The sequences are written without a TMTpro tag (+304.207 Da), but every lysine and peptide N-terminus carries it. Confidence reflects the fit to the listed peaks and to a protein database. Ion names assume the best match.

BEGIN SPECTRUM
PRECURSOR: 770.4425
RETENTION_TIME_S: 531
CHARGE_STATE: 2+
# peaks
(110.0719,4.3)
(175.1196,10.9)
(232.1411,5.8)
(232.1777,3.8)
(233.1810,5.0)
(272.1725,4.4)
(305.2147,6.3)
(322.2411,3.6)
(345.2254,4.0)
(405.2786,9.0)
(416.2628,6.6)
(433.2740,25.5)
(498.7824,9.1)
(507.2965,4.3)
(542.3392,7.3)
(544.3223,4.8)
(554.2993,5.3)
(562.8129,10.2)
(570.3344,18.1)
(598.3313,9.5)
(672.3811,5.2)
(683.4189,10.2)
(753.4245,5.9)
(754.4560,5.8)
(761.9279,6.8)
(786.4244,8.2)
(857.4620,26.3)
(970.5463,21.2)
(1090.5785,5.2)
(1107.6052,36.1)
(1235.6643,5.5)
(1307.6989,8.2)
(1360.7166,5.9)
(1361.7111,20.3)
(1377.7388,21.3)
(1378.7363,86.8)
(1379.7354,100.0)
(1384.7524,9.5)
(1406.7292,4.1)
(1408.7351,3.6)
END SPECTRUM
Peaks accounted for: 175.12 y1, 232.14 y2, 345.23 y3, 416.26 y4, 544.32 y5, 672.38 y6, 786.42 y7, 857.46 y8, 970.55 y9, 1107.61 y10, 433.27 b1, 570.33 b2, 683.42 b3, 754.46 b4, 498.78 b6^2+, 562.81 b7^2+, 598.33 b8^2+, 1090.58 y10-NH3, 405.28 a1, 542.34 a2, 761.93 p-NH3^2+, 110.07 H immonium, 305.21 intact tag
Plausible peptides: {"QHLANQQALGR": "99%"}
Elemental formula: C59[13C]7H111N21[15N]2O19 | Calculated mass: 1538.8602 Da | Error: +6.6 ppm | Source protein: Laminin subunit beta-2 (Lamb2, Q61292) | Residues: 1383-1393 | Neutral mass: 1538.870 Da | Stretches of unproven order: none

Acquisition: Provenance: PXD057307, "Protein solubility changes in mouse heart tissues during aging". The sample was sourced from Mus musculus. Sample details: material: heart tissue; fraction: 31. Cleaved with trypsin. MS instrument: Q Exactive HF | fragmentation: HCD.